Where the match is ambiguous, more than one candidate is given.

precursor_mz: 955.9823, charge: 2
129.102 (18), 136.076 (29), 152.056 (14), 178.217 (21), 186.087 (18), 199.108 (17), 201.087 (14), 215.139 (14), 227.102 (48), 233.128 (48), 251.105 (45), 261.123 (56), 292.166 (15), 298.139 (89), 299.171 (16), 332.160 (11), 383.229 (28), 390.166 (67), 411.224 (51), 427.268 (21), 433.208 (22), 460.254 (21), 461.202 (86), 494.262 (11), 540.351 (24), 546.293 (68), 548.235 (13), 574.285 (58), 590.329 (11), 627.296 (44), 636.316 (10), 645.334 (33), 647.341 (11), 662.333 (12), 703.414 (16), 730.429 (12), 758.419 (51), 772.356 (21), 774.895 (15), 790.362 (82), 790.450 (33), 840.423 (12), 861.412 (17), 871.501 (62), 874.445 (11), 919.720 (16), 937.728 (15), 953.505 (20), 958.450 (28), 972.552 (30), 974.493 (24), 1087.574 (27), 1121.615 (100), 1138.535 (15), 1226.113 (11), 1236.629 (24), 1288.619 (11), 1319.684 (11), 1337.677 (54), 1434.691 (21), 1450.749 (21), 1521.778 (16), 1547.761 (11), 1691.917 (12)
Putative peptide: YPEAITDPAYKGQILTM
ID confidence: 99%
Also possible: n/a
PTMs: none; Precursor mass error: +0.3 ppm; Share of listed intensity explained: 67%; Backbone bonds with an ion: 12 of 16; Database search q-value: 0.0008; Protein match: Carbamoyl-phosphate synthase [ammonia], mitochondrial (CPS1, P31327); Species: Homo sapiens; Observed mass: 1909.950 Da; Residues whose order the peaks leave open: P8-A9, K11-Q13, T16-M17
Assigned peaks:
- Imm-Y, 136.076
- internal GQ, 186.087
- internal PE-CO, 199.108
- internal EA, 201.087
- internal IT, 215.139
- internal PE, 227.102
- a2+, 233.128
- y2+, 251.105
- b2+, 261.123
- internal YK, 292.166
- internal PEA, 298.139
- internal GQI, 299.171
- internal PAY, 332.160
- b3+, 390.166
- internal PEAI, 411.224
- internal KGQI, 427.268
- a4+, 433.208
- internal PAYK, 460.254
- b4+, 461.202
- a5+, 546.293
- b5+, 574.285
- internal PEAITD, 627.296
- y6-NH3+, 645.334
- b7-H2O+, 772.356
- b7+, 790.362
- y7+, 790.450
- y16++, 874.445
- y8+, 953.505
- b9+, 958.450
- y11+, 1236.629
- b12-H2O+, 1288.619
- y12+, 1337.677
- b13+, 1434.691
- y13+, 1450.749
- y14+, 1521.778
- b14+, 1547.761

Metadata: Sample organism: Homo sapiens. Conditions of this sample: extract: HLA-I bound peptides (immunoprecipitation). A protease was not used on the sample before the peptides were measured. Fragmentation was carried out by HCD, with Orbitrap Fusion Lumos as the instrument.